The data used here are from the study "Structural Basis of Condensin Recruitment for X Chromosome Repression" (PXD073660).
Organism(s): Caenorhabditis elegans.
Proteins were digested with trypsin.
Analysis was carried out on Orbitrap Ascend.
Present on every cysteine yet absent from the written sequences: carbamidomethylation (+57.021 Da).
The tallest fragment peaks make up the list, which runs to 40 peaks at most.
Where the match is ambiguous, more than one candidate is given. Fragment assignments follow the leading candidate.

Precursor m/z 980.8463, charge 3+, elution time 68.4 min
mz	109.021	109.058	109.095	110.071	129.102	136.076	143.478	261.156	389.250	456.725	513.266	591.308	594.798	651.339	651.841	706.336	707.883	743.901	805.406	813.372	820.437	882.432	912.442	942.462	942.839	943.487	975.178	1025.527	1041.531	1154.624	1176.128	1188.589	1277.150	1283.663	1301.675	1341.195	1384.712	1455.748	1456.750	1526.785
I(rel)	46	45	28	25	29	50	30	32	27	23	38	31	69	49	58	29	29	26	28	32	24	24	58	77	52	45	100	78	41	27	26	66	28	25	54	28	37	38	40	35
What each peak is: y2 = 261.156 | y3 = 389.250 | y5 = 591.308 | y6 = 706.336 | y7 = 805.406 | y8 = 942.462 | y9 = 1041.531 | y10 = 1154.624 | y11 = 1283.663 | y12 = 1384.712 | y13 = 1455.748 | y14 = 1526.785 | y15²⁺ = 820.437 | b7 = 813.372 | b8 = 912.442 | b8²⁺ = 456.725 | b9 = 1025.527 | b9²⁺ = 513.266 | b10 = 1188.589 | b10²⁺ = 594.798 | b11 = 1301.675 | b11²⁺ = 651.339 | b12²⁺ = 707.883 | y1-H2O = 129.102 | prec-NH3³⁺ = 975.178 | imm. H = 110.071 | imm. Y = 136.076 | b11²⁺+i = 651.841 | y13+i = 1456.750
Proposed peptides:
- DRPSVEEVIYLLAATELVHVDSDKNK [secure, 99%]
Modifications: none | Chemical formula: C129H210N34O44 | Error: -2.4 ppm | Cleavages seen: 17 of 25 | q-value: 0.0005 | Organism: Caenorhabditis elegans